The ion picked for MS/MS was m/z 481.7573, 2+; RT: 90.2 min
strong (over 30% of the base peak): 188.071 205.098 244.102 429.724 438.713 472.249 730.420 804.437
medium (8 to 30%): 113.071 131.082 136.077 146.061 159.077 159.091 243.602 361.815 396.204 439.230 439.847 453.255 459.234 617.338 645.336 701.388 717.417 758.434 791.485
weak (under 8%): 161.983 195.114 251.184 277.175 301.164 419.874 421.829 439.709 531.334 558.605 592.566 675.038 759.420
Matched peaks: y1 at 205.098 | y6 at 717.417 | y7 at 804.437 | y8 2+ at 453.255 | b2 at 159.077 | b5 at 459.234 | b7 at 645.336 | a2 at 131.082 | a7 at 617.338 | internal SGR at 301.164 | imm W at 159.091
Candidate peptides:
1. GTSGRVSLW | confident
Elemental formula: C42H67N13O13; Monoisotopic mass: 961.4981 Da; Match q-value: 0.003; Protein match: Intermembrane lipid transfer protein VPS13B (VPS13B, Q7Z7G8); Protein positions: 1317-1325; Observed mass: 961.500 Da; Residues the ladder does not order: G4-R5, V6-S7

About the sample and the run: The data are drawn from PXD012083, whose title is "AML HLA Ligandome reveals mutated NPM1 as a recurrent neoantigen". The sample comes from Homo sapiens. Sample conditions: material: peripheral blood mononuclear cells; clinical group: acute myeloid leukemia; extract: HLA-bound peptides (immunoprecipitation). Protease treatment was omitted before the peptides were measured. The data were collected using HCD fragmentation.